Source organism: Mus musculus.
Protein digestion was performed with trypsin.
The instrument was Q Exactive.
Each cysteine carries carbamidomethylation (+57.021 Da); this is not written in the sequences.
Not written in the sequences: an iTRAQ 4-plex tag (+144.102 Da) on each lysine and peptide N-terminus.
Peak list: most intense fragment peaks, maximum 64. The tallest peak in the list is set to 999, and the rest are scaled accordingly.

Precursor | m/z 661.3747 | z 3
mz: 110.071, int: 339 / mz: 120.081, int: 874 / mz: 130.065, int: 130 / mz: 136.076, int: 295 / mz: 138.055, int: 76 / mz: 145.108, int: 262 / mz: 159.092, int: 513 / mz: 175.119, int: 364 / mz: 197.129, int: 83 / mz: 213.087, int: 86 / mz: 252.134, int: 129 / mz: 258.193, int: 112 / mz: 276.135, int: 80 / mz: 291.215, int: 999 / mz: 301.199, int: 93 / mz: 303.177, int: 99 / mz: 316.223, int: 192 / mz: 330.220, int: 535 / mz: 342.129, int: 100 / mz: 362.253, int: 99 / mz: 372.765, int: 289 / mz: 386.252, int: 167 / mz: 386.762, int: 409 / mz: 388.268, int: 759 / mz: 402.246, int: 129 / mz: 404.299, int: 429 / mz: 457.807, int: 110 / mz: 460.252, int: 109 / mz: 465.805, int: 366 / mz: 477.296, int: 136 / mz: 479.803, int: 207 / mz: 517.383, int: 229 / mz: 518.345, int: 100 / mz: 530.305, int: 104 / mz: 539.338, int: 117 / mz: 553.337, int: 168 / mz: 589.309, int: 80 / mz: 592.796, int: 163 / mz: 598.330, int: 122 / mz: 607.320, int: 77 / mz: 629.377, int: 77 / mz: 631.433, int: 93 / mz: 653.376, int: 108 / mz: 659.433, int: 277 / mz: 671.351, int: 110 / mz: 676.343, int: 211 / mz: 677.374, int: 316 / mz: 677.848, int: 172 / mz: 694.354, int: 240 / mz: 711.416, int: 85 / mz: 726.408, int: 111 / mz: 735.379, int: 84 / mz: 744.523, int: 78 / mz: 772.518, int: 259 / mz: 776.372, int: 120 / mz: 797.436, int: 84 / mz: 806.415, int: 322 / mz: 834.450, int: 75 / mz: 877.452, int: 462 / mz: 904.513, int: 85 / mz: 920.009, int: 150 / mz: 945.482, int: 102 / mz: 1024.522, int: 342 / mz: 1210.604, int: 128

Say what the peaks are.
y1 175.119; y3 402.246; y4 530.305; y5 677.374; y6 806.415; y7 877.452; y8 1024.522; y9 1210.604; b1 258.193; b3 659.433; b3++ 330.220; b4 772.518; b4++ 386.762; b5++ 479.803; b6++ 553.337; b8++ 653.376; a3 631.433; a4 744.523; int FQ 276.135; Imm-F 120.081; Imm-W 159.092; whole tag 145.108

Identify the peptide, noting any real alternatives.
LKELWFAEFQNLR
Chance of being right: 0.99